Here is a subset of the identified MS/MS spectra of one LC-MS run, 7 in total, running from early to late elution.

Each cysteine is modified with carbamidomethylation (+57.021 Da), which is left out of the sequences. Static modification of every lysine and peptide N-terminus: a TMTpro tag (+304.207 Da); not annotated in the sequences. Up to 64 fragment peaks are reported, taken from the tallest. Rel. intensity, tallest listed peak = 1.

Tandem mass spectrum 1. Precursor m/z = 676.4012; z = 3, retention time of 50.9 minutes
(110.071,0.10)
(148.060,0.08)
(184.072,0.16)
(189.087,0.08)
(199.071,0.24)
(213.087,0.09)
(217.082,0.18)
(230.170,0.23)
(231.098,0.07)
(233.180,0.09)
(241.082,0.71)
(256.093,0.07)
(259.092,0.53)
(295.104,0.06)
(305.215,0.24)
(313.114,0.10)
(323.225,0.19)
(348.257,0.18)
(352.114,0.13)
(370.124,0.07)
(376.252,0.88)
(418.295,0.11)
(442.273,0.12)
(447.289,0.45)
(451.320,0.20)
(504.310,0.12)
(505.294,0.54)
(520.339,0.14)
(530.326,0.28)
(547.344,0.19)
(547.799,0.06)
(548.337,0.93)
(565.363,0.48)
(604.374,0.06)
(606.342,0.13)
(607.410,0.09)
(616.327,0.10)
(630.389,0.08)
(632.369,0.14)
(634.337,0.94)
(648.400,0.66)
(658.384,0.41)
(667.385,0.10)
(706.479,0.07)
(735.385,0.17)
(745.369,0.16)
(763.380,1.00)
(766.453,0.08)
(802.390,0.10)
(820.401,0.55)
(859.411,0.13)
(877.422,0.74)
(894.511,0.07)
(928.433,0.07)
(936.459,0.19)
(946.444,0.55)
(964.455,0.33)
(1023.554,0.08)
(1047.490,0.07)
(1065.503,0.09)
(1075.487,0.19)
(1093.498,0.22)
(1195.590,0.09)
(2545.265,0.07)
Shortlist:
1. HPQVQEAQVVGVK	0.90
Fragment annotation: 451.320 [y1], 607.410 [y3], 706.479 [y4], 442.273 [b1], 667.385 [b3], 766.453 [b4], 894.511 [b5], 1023.554 [b6], 547.799 [b7^2+], 110.071 [H immonium], 305.215 [tag ion]

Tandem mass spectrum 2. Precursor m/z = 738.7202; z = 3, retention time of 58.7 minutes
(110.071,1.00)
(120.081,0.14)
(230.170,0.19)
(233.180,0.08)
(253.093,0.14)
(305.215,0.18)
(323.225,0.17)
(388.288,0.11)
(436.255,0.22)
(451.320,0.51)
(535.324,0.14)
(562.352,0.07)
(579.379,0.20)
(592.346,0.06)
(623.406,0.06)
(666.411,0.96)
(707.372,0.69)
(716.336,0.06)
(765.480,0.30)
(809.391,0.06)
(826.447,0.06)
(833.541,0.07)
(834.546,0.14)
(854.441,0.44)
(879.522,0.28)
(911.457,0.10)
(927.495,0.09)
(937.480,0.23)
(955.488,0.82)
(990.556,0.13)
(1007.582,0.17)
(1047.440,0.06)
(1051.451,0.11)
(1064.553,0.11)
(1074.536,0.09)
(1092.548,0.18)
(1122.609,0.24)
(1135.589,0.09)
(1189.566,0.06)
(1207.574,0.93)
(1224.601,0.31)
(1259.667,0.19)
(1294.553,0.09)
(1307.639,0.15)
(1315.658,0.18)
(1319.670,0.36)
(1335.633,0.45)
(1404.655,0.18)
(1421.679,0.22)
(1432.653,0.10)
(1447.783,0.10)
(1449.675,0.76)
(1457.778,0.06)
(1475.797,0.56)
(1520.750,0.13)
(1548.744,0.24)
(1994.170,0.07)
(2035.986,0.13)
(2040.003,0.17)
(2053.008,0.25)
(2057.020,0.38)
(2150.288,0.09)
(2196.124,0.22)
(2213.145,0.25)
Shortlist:
1. MVGDFTHDQNVSQK	0.99
Fragment annotation: 451.320 [y1], 579.379 [y2], 666.411 [y3], 765.480 [y4], 879.522 [y5], 1007.582 [y6], 1122.609 [y7], 1259.667 [y8], 436.255 [b1], 535.324 [b2], 592.346 [b3], 707.372 [b4], 854.441 [b5], 955.488 [b6], 1092.548 [b7], 1207.574 [b8], 1335.633 [b9], 1449.675 [b10], 1548.744 [b11], 562.352 [y2-NH3], 990.556 [y6-NH3], 937.480 [b6-H2O], 1074.536 [b7-H2O], 1189.566 [b8-H2O], 1432.653 [b10-NH3], 716.336 [b10-H2O^2+], 809.391 [b12-H2O^2+], 826.447 [a5], 927.495 [a6], 1064.553 [a7], 1307.639 [a9], 1421.679 [a10], 1520.750 [a11], 253.093 [internal HD], 110.071 [H immonium], 120.081 [F immonium], 305.215 [tag ion]

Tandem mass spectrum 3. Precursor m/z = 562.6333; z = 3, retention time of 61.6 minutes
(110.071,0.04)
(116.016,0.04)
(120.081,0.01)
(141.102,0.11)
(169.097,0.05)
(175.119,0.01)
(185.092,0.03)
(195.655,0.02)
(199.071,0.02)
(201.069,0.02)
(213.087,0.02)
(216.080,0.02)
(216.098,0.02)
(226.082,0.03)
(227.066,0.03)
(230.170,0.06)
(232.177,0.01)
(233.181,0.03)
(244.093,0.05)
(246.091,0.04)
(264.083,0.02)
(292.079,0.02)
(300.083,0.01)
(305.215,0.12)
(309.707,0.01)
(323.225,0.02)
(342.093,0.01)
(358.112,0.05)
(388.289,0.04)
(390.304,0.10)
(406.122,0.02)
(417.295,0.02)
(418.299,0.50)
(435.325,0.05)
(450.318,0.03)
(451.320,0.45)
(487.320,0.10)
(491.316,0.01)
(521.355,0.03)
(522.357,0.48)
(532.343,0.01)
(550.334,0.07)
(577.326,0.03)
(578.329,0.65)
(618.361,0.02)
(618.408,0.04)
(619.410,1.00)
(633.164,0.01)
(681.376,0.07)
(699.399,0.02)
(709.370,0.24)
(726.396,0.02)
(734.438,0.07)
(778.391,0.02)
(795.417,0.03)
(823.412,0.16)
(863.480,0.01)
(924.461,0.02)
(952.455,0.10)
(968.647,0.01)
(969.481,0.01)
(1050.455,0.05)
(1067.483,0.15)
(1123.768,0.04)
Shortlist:
1. ICMNEDPAK	0.99
Fragment annotation: 451.320 [y1], 522.357 [y2], 619.410 [y3], 734.438 [y4], 863.480 [y5], 418.299 [b1], 578.329 [b2], 709.370 [b3], 823.412 [b4], 952.455 [b5], 1067.483 [b6], 1050.455 [b6-NH3], 390.304 [a1], 550.334 [a2], 681.376 [a3], 795.417 [a4], 924.461 [a5], 141.102 [internal PA-CO], 169.097 [internal PA], 185.092 [internal DP-CO], 213.087 [internal DP], 216.098 [internal NE-CO], 226.082 [internal NE-H2O], 244.093 [internal NE], 246.091 [internal MN], 264.083 [internal CM-CO], 292.079 [internal CM], 406.122 [internal CMN], 305.215 [tag ion]

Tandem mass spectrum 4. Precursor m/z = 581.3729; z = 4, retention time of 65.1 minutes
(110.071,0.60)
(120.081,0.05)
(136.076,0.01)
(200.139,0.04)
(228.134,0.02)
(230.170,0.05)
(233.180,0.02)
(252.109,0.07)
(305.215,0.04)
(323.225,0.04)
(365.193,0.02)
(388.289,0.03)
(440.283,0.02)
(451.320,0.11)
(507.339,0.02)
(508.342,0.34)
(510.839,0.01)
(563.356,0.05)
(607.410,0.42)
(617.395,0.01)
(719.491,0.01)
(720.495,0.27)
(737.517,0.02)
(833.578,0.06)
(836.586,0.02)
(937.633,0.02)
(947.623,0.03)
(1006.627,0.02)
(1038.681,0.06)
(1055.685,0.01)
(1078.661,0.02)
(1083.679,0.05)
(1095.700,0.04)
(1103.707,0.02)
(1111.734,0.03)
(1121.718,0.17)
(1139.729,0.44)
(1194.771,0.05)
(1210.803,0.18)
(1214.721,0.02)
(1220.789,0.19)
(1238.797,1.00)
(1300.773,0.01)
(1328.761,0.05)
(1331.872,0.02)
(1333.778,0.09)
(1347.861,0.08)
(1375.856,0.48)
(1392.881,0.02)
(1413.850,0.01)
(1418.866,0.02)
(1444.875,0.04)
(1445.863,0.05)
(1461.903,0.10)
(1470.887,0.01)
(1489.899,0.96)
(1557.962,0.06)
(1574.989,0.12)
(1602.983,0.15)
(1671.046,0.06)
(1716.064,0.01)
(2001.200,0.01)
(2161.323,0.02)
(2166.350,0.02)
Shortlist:
1. KVTTTVHNIIVGK	0.99
Fragment annotation: 451.320 [y1], 508.342 [y2], 607.410 [y3], 720.495 [y4], 833.578 [y5], 947.623 [y6], 737.517 [b1], 836.586 [b2], 937.633 [b3], 1038.681 [b4], 1139.729 [b5], 1238.797 [b6], 1375.856 [b7], 1489.899 [b8], 1602.983 [b9], 1716.064 [b10], 510.839 [b4-H2O^2+], 1121.718 [b5-H2O], 1220.789 [b6-H2O], 1111.734 [a5], 1210.803 [a6], 1347.861 [a7], 1461.903 [a8], 1574.989 [a9], 200.139 [internal NI-CO], 228.134 [internal NI], 252.109 [internal HN], 365.193 [internal HNI], 440.283 [internal NIIV], 110.071 [H immonium], 305.215 [tag ion]

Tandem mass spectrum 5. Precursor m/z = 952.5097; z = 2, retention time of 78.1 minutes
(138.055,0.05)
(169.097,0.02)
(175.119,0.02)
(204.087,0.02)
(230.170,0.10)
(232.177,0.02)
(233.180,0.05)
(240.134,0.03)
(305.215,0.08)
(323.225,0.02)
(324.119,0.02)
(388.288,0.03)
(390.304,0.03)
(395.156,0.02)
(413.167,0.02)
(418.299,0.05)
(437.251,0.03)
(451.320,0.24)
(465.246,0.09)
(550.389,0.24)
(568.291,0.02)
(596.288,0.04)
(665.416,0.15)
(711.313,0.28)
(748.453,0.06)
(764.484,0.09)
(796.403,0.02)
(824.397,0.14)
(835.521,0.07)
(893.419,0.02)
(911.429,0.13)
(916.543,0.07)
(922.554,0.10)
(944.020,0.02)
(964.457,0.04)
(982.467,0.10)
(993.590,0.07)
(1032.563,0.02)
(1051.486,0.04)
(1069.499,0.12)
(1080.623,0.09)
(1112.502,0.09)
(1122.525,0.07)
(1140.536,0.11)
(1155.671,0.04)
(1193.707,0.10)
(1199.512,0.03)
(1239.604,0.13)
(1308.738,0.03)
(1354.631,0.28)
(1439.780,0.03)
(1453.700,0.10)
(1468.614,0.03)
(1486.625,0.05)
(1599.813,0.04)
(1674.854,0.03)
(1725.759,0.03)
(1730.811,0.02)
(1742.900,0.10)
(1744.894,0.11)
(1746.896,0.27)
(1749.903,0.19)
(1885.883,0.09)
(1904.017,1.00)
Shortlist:
1. CMDLSASAVDVK	0.99
Fragment annotation: 451.320 [y1], 550.389 [y2], 665.416 [y3], 764.484 [y4], 835.521 [y5], 922.554 [y6], 993.590 [y7], 1080.623 [y8], 1193.707 [y9], 1308.738 [y10], 1439.780 [y11], 465.246 [b1], 596.288 [b2], 711.313 [b3], 824.397 [b4], 911.429 [b5], 982.467 [b6], 1069.499 [b7], 1140.536 [b8], 1239.604 [b9], 1354.631 [b10], 1453.700 [b11], 893.419 [b5-H2O], 964.457 [b6-H2O], 1051.486 [b7-H2O], 1122.525 [b8-H2O], 437.251 [a1], 568.291 [a2], 796.403 [a4], 1904.017 [precursor], 305.215 [tag ion]

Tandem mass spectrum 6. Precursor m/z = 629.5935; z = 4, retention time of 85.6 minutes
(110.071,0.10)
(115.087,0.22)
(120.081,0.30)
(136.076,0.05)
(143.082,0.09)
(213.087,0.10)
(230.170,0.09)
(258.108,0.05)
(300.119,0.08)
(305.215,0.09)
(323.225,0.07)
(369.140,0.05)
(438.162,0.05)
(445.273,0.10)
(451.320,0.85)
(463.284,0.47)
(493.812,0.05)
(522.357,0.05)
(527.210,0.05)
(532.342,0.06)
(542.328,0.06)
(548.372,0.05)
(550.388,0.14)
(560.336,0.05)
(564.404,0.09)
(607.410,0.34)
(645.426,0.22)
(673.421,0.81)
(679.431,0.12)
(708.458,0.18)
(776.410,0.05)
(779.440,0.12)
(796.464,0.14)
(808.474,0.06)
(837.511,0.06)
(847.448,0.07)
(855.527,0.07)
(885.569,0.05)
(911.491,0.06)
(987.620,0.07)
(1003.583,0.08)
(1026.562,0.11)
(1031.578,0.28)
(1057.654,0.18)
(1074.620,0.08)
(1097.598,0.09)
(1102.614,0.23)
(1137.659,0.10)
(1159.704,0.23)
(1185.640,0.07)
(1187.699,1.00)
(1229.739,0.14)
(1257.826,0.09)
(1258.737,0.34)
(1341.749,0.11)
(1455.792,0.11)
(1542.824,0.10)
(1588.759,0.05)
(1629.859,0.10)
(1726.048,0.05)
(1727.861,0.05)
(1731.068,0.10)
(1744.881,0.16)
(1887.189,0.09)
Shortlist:
1. GTPIPDSSSALGSGEFTGVK	0.90
Fragment annotation: 451.320 [y1], 550.388 [y2], 607.410 [y3], 708.458 [y4], 855.527 [y5], 1185.640 [y9], 463.284 [b2], 560.336 [b3], 673.421 [b4], 837.511 [y5-H2O], 445.273 [b2-H2O], 542.328 [b3-H2O], 532.342 [a3], 645.426 [a4], 300.119 [internal PDS], 120.081 [F immonium], 305.215 [tag ion]

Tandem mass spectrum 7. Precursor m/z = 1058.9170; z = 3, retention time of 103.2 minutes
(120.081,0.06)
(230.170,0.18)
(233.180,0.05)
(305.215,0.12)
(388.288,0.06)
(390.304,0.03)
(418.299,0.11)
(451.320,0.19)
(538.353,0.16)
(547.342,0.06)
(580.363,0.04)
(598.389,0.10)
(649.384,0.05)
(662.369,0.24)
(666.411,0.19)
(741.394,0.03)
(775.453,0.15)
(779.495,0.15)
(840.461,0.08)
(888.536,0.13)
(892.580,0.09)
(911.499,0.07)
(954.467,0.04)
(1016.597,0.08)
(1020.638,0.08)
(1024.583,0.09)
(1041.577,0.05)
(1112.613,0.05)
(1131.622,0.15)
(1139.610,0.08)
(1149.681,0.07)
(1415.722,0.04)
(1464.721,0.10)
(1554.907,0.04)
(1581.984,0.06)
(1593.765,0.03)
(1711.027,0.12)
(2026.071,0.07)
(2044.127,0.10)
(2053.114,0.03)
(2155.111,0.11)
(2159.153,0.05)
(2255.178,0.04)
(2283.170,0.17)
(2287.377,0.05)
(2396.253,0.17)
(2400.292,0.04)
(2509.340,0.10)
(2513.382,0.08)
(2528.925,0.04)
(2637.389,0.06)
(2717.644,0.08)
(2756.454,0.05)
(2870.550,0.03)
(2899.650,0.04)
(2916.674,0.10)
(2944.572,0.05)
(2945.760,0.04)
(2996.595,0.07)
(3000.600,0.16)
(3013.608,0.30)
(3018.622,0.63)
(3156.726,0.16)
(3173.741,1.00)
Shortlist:
1. LEDLLQDSMDEKEQLIQSK	0.99
Fragment annotation: 451.320 [y1], 538.353 [y2], 666.411 [y3], 779.495 [y4], 892.580 [y5], 1020.638 [y6], 1149.681 [y7], 1581.984 [y8], 1711.027 [y9], 2044.127 [y12], 2159.153 [y13], 2400.292 [y15], 2513.382 [y16], 418.299 [b1], 547.342 [b2], 662.369 [b3], 775.453 [b4], 888.536 [b5], 1016.597 [b6], 1131.622 [b7], 1464.721 [b10], 1593.765 [b11], 2026.071 [b12], 2155.111 [b13], 2283.170 [b14], 2396.253 [b15], 2509.340 [b16], 2637.389 [b17], 649.384 [y3-NH3], 390.304 [a1], 2255.178 [a14], 305.215 [tag ion]

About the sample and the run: Species: Rattus norvegicus. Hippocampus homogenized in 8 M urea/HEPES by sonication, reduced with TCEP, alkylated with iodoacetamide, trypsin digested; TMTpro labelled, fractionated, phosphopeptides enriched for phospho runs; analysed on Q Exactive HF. Sample details: material: hippocampus; time: young adult (8 weeks old at start); tmt mix: ethanol gavage and water gavage rats; fraction: 1. For digestion, trypsin was used. Spectra were acquired on Q Exactive HF.